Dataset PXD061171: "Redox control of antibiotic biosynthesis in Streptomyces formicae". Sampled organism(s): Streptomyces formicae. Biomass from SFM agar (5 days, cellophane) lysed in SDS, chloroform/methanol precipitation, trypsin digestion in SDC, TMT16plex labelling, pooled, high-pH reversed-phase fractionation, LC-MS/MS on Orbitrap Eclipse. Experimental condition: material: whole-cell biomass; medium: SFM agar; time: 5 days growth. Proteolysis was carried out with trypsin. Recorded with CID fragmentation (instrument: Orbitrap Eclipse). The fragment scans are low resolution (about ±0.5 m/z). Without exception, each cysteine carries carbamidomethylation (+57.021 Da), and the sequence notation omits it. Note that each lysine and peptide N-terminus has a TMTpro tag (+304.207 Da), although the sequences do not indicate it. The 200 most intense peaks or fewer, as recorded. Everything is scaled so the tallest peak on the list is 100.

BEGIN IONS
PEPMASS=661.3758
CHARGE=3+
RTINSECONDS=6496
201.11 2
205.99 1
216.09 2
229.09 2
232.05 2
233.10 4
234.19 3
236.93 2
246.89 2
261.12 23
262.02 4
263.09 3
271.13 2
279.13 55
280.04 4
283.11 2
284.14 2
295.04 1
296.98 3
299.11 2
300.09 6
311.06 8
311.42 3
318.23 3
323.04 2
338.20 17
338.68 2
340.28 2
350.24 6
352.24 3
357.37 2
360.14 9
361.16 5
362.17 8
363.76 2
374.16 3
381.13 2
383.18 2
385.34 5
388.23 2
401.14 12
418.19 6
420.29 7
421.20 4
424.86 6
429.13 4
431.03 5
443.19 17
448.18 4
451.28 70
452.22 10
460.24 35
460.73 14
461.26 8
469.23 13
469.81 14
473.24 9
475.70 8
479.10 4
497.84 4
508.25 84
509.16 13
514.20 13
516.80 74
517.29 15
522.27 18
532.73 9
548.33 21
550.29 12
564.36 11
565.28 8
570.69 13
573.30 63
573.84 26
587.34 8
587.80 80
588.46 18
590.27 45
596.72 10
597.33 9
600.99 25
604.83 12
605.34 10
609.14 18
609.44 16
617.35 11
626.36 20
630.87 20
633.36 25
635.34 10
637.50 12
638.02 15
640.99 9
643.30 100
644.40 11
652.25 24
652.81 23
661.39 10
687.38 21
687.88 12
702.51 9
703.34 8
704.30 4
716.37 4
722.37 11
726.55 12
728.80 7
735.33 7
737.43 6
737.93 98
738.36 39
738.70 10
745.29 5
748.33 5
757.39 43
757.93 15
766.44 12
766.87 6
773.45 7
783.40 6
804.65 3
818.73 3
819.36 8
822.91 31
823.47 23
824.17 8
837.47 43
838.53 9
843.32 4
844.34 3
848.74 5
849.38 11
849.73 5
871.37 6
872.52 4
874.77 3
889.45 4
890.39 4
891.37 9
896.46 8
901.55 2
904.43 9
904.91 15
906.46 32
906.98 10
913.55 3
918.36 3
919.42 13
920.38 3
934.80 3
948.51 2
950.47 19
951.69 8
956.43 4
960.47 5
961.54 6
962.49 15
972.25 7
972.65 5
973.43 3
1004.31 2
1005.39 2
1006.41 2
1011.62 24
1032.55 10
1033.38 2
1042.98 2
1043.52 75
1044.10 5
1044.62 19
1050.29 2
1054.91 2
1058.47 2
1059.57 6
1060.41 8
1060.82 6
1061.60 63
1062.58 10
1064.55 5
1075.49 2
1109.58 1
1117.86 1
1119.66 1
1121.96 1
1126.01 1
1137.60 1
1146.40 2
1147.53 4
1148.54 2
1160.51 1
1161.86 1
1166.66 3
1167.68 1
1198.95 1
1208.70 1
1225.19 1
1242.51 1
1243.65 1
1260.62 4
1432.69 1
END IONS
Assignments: 338.20 y2 +YR, 451.28 y3 +L, 508.25 y4 +G, 609.44 y5 +T, 722.37 y6 +L, 837.47 y7 +D, 950.47 y8 +I, 532.73 y9²⁺ +L, 420.29 b1 +D, 735.33 b4 +SLD, 919.42 b6 +LA, 1032.55 b7 +L, 516.80 b7²⁺, 573.30 b8²⁺ +I, 1260.62 b9 +D, 630.87 b9²⁺, 687.38 b10²⁺ +L, 737.93 b11²⁺ +T, 766.44 b12²⁺ +G, 822.91 b13²⁺ +L, 904.91 b14²⁺ +Y, 901.55 b6-H2O, 757.39 b12-H2O²⁺, 452.22 y3 M+1, 509.16 y4 M+1, 838.53 y7 M+1, 920.38 b6 M+1, 1033.38 b7 M+1
Leading candidate: DSLDLALIDLTGLYR (90%)
Calculated monoisotopic mass: 1981.1056 Da
Matched intensity: 31%
Backbone bonds with an ion: 11 of 14
Protein: DNA polymerase III delta prime subunit (KY5_4368, A0A291QCZ8)
Organism: Streptomyces formicae
Observed mass: 1981.106 Da
Order not fixed by the main ion series: S2-D4, L5-A6